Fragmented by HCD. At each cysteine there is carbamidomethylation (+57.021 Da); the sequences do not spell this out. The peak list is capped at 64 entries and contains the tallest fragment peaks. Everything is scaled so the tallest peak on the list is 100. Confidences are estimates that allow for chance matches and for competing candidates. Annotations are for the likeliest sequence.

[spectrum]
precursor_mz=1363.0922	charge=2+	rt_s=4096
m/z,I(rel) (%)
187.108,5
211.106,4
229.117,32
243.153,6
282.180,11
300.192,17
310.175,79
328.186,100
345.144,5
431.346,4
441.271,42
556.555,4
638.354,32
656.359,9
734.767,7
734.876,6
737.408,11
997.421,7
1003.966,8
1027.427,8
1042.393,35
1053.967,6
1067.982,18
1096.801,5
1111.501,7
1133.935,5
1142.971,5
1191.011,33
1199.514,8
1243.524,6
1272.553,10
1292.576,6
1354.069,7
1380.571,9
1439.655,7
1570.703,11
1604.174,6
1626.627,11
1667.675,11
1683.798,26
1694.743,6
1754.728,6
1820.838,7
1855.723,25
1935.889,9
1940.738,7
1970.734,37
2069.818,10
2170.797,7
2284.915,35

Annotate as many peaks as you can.
345.14 y2 | 1042.39 y8 | 1667.68 y13 | 1855.72 y15 | 1970.73 y16 | 2069.82 y17 | 2284.92 y19 | 1142.97 y19²⁺ | 1199.51 y20²⁺ | 1292.58 y22²⁺ | 229.12 b2 | 328.19 b3 | 441.27 b4 | 656.36 b6 | 1439.66 b13 | 1570.70 b14 | 1683.80 b15 | 1820.84 b16 | 1935.89 b17 | 1003.97 b18²⁺ | 1067.98 b19²⁺ | 1191.01 b21²⁺ | 1272.55 b22²⁺ | 1133.94 y19-H2O²⁺ | 211.11 b2-H2O | 310.18 b3-H2O | 638.35 b6-H2O | 737.41 b7-H2O | 300.19 a3 | 1354.07 precursor-H2O²⁺ | 187.11 int. SV

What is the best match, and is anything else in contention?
{"(ac)-VSVINTVDTSHEDMIHDAQMDYY": "99%"}

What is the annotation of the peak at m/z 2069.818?
m/z 2069.818 is labelled y17, which refers to the last 17 residues (VDTSHEDMIHDAQMDYY), charge 1+.

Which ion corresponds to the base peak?
It is b3 at m/z 328.186: the first 3 residues (VSV), charge 1+.

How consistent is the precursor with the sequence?
Since the calculated m/z is 1363.0915, the error works out to +0.6 ppm.

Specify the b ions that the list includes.
b2, b3, b4, b6, b13, b14, b15, b16, b17, b18, b19, b21 and b22.